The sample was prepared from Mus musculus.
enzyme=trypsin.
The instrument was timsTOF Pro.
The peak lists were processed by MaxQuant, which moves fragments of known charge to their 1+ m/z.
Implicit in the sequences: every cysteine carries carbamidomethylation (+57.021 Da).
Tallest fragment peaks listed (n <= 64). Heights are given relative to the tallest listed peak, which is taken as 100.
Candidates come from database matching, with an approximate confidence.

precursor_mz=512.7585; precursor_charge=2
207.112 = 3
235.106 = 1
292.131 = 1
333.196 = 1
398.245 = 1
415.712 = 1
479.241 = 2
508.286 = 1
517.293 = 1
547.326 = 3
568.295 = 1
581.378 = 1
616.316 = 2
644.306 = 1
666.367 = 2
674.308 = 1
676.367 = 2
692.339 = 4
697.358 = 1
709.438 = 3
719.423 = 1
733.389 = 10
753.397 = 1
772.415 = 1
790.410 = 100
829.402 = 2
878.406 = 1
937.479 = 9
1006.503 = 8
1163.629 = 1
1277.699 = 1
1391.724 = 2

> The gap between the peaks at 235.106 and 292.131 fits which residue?
The match is glycine (G): gap 57.025, residue mass 57.021.

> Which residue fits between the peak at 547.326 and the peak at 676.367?
Gap: 129.041 | Match: glutamate (E) | Residue mass: 129.043

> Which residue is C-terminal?
Lysine, K.

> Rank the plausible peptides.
{"SFGGEK(hib)WK": "90%"}

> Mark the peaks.
207.112 [a2+], 235.106 [b2+], 292.131 [b3+], 333.196 [y2+], 547.326 [y3+], 676.367 [y4+], 733.389 [y5+], 790.410 [y6+], 878.406 [b7+], 937.479 [y7+]